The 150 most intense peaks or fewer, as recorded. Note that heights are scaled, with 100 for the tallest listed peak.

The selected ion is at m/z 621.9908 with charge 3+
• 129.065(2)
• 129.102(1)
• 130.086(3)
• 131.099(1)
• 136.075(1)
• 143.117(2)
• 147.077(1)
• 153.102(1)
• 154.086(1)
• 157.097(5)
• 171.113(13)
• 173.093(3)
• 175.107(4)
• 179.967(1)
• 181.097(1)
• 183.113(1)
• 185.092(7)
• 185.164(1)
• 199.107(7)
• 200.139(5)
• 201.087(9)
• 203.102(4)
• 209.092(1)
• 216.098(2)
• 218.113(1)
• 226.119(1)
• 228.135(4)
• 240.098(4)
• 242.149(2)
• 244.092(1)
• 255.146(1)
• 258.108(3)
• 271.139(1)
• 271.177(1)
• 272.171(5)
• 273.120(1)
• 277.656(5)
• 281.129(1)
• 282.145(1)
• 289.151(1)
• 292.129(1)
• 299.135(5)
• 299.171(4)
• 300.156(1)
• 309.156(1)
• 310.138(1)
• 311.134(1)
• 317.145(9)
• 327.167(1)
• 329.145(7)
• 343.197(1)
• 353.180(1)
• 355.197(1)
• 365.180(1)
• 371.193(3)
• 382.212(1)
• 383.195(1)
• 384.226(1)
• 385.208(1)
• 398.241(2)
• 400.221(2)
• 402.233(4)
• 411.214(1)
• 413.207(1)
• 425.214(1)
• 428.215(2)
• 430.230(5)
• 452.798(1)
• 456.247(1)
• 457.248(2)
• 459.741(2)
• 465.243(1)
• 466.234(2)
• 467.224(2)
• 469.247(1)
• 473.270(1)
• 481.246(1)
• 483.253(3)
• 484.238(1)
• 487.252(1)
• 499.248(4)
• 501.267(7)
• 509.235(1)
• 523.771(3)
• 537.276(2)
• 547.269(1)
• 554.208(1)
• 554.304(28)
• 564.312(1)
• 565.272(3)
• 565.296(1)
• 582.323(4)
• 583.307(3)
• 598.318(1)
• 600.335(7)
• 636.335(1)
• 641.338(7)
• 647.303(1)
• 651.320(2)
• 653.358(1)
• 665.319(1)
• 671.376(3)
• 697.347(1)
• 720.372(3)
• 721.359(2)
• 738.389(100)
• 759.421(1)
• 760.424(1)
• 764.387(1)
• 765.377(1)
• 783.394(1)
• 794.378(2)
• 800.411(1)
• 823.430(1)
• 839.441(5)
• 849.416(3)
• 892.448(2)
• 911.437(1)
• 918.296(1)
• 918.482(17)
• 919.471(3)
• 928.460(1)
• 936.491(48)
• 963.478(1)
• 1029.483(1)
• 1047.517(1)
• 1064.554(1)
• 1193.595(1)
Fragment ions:
y(2): 272.171
y(4): 457.248
y(5): 554.304
y(5)^2: 277.656
y(6): 641.338
y(7): 738.389
y(8): 839.441
y(9): 936.491
y(10): 1064.554
y(11): 1193.595
b(2): 203.102
b(3): 317.145
b(4): 430.230
b(5): 501.267
b(6): 600.335
b(7): 671.376
b(8): 800.411
y(2)-17: 255.146
y(5)-17: 537.276
y(7)-18: 720.372
y(7)-17: 721.359
y(8)-18^2: 411.214
y(9)-18: 918.482
y(9)-17: 919.471
y(9)-18^2: 459.741
y(10)-17: 1047.517
y(10)-18^2: 523.771
b(2)-18: 185.092
b(3)-18: 299.135
b(4)-17: 413.207
b(5)-18: 483.253
b(5)-17: 484.238
b(6)-18: 582.323
b(6)-17: 583.307
b(7)-18: 653.358
b(8)-17: 783.394
b(9)-17: 911.437
a(2): 175.107
a(3): 289.151
a(4): 402.233
a(5): 473.270
internal-AV-28: 143.117
internal-AV: 171.113
internal-AE-28: 173.093
internal-PT-18: 181.097
internal-PT: 199.107
internal-NI-28: 200.139
internal-AE: 201.087
internal-TN: 216.098
internal-QP: 226.119
internal-NI: 228.135
internal-EQ-18: 240.098
internal-AVA: 242.149
internal-EQ: 258.108
internal-PSP: 282.145
internal-NIA: 299.171
internal-VAE: 300.156
internal-QPT-18: 309.156
internal-AEQ-18: 311.134
internal-QPT: 327.167
internal-AEQ: 329.145
internal-AVAE: 371.193
internal-PTPS: 383.195
internal-NIAV: 398.241
internal-TNIA: 400.221
internal-VAEQ: 428.215
internal-PSPGQ: 467.224
Match: TTNIAVAEQPTPSPGQPR, 0.99
Elemental formula: C79H130N24O28
Calculated monoisotopic mass: 1862.9486 Da
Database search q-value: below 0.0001
Species: Sordaria macrospora
Measured neutral mass: 1862.951 Da

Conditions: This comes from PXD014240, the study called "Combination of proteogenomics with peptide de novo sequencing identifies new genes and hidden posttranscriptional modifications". The sample analysed here came from Sordaria macrospora. Sample details: strain: R19027 (wild type); genotype: wild type; genome: PRJNA391581; material: mycelium; time: 7 days; medium: BMM liquid medium; method: trypsin digestion, pH 8. Proteins were cut into peptides with trypsin.